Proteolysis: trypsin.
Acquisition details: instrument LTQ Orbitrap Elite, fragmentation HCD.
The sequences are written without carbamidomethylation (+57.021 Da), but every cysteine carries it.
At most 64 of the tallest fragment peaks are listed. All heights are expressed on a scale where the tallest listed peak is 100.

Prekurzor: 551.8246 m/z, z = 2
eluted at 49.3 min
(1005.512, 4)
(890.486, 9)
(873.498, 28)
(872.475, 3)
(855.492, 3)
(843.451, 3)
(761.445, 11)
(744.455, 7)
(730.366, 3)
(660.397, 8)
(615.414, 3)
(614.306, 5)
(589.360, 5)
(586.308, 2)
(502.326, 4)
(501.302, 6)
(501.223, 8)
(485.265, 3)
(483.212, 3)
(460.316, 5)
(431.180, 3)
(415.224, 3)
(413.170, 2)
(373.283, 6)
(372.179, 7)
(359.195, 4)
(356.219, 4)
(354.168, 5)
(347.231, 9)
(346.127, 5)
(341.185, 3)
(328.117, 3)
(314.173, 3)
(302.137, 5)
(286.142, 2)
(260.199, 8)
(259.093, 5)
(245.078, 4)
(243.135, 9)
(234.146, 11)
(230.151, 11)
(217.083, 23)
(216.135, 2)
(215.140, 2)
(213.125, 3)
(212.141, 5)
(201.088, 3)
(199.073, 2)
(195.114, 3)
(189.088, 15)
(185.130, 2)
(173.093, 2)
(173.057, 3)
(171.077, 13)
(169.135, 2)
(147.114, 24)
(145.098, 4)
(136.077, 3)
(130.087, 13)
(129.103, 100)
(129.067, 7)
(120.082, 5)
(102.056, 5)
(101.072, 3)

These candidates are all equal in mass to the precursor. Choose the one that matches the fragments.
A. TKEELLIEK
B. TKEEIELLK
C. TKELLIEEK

B = TKEEIELLK.

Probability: 99%
Fragment annotation:
mz,ion
102.056,imm E
129.103,y1-H2O+
130.087,y1-NH3+
147.114,y1+
212.141,b2-H2O+
213.125,b2-NH3+
230.151,b2+
260.199,y2+
341.185,b3-H2O+
354.168,int. EEI-H2O
356.219,int. IEL
359.195,b3+
372.179,int. EEI
373.283,y3+
485.265,int. EIEL
501.223,int. EEIE
501.302,y8++
502.326,y4+
615.414,y5+
730.366,b6+
744.455,y6+
843.451,b7+
855.492,y7-H2O+
873.498,y7+